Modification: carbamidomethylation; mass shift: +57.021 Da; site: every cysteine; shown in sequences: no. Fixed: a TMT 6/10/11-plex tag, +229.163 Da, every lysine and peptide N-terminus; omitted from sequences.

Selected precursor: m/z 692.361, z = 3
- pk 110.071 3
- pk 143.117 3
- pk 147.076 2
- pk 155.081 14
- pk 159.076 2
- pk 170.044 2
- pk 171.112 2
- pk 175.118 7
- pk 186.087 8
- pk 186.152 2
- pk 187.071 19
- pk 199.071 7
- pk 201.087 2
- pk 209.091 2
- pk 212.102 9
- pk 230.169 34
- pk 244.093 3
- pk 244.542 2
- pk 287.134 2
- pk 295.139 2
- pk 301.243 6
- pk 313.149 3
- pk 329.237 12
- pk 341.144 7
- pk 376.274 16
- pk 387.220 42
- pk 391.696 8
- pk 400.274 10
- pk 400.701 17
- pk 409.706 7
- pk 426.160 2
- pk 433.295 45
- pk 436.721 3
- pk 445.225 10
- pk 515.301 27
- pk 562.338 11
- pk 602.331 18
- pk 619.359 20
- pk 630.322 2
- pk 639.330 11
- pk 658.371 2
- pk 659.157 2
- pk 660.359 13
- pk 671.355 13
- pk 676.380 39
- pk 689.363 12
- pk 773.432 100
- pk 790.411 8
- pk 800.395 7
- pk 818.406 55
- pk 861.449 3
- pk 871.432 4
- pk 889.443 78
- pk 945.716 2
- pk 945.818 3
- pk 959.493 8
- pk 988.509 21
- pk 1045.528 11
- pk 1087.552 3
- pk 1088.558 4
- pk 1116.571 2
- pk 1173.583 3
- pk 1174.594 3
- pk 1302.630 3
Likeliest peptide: VADSSEAVGAGEPGGEGK [very high]
Mods: only the fixed ones
Elemental formula: C81[13C]8H145N21[15N]2O33
Theoretical neutral mass: 2074.0584 Da
Explained intensity: 86%
Bond coverage: 17 of 17
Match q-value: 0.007
Source protein: Uncharacterized protein (CHLRE_03g181100v5, A0A2K3DXS8)
Observed mass: 2074.061 Da
Residues the ladder does not order: none
Peak assignments: int AV-CO 143.117 | int PG 155.081 | int AD-CO 159.076 | int AV 171.112 | int GAG 186.087 | int AD 187.071 | int EA 201.087 | int PGG 212.102 | tag ion 230.169 | int GGE 244.093 | a1 301.243 | b1 329.237 | int GEPG 341.144 | y1 376.274 | y6 2+ 387.220 | b2 400.274 | y2 433.295 | b3 515.301 | y3 562.338 | b4 602.331 | y4 619.359 | y5-H2O 658.371 | b5-H2O 671.355 | y5 676.380 | b5 689.363 | y6 773.432 | a6 790.411 | b6-H2O 800.395 | b6 818.406 | a7 861.449 | b7-H2O 871.432 | b7 889.443 | y8 959.493 | b8 988.509 | b9 1045.528 | y10 1087.552 | y10 M+1 1088.558 | b10 1116.571 | b11 1173.583 | b11 M+1 1174.594 | b12 1302.630

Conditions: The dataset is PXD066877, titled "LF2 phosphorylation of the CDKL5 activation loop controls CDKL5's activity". Sample source (organism): Chlamydomonas reinhardtii. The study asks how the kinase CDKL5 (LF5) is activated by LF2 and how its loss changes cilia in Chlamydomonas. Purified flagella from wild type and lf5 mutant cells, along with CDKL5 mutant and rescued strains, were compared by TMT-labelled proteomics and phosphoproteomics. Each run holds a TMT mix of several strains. Experimental condition: method: TMT 6-plex, Q Exactive Plus. The peptides come from proteins digested with trypsin. Precursors were fragmented using HCD.